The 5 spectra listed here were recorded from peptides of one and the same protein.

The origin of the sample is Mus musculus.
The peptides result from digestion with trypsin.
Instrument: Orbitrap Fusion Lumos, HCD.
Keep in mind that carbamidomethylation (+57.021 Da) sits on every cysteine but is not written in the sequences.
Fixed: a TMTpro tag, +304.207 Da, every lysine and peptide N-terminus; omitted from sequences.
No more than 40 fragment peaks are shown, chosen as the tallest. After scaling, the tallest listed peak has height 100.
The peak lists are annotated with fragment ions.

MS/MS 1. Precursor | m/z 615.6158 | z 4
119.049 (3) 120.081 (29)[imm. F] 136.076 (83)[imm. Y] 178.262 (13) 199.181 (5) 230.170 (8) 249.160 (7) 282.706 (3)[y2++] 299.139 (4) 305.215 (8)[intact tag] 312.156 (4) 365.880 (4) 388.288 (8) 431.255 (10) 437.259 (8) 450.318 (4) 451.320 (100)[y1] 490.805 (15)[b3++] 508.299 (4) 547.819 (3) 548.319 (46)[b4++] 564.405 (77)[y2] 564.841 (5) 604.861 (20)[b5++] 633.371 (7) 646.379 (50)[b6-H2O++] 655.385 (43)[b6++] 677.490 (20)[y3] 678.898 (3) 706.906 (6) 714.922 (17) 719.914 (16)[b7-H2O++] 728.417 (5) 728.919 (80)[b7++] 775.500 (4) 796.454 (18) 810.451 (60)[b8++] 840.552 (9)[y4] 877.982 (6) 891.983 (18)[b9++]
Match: NEKDLTFYYLIK, probability 99%

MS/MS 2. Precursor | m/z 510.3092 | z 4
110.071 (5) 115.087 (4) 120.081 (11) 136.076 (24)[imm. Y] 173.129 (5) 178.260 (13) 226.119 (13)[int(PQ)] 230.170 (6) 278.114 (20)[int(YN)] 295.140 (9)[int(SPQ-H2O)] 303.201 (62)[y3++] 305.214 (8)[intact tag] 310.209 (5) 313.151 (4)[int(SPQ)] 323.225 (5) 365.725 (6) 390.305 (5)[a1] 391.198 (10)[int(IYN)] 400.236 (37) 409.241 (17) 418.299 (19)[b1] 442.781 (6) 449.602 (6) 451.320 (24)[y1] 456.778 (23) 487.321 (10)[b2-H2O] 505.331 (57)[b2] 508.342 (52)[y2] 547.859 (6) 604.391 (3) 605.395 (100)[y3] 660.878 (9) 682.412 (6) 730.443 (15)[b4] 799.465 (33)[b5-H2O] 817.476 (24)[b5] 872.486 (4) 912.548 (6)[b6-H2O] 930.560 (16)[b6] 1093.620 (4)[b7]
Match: LSPQSIYNLLPGK, probability 99%

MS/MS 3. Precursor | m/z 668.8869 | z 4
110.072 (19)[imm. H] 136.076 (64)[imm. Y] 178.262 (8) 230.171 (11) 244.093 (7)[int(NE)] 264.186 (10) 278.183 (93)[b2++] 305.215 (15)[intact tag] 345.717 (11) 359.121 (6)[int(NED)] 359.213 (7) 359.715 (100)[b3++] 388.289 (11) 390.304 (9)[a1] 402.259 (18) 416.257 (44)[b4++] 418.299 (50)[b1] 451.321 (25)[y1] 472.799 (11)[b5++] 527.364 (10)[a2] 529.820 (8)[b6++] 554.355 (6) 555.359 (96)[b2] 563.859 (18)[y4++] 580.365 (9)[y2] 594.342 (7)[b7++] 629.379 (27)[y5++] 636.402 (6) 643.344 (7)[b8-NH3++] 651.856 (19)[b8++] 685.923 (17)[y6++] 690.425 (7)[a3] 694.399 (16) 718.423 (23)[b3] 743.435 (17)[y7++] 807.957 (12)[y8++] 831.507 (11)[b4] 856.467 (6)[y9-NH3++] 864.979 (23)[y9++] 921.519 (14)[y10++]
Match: IHYLLNEDIMKNEK, probability 99%

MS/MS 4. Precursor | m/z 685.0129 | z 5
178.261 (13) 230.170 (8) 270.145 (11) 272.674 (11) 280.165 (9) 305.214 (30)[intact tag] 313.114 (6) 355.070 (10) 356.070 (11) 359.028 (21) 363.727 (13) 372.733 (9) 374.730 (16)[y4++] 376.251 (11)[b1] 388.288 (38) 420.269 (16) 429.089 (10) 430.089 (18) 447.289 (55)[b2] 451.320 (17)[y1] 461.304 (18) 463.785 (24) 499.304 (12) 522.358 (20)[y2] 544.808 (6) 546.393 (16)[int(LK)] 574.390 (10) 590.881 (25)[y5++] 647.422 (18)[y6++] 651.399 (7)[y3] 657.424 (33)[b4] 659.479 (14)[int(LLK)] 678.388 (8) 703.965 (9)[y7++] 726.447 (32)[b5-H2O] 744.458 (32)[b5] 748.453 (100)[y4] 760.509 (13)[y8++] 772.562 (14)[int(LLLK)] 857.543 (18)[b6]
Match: AAPLSLCALTAVDQSVLLLKPEAK, probability 99%

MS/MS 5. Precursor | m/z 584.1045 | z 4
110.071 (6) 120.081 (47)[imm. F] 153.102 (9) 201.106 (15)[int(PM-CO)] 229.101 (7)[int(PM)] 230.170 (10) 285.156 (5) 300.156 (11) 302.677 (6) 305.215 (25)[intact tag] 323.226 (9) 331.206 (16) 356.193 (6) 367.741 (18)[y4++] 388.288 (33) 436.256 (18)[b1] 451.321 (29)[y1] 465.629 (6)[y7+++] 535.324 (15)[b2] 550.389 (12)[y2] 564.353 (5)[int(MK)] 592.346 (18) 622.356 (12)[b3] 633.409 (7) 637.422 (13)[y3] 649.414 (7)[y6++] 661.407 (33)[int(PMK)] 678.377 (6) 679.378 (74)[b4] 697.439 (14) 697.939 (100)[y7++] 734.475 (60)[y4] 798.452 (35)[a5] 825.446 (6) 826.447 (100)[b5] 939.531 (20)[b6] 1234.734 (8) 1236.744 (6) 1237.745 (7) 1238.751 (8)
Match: MVSGFIPMKPSVK, probability 99%

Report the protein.
Pregnancy zone protein (Pzp, Q61838).

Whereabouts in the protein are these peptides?
IHYLLNEDIMKNEK (477-490), NEKDLTFYYLIK (488-499), AAPLSLCALTAVDQSVLLLKPEAK (588-611), LSPQSIYNLLPGK (612-624), MVSGFIPMKPSVK (1404-1416).

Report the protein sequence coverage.
5% (73 of 1495 residues).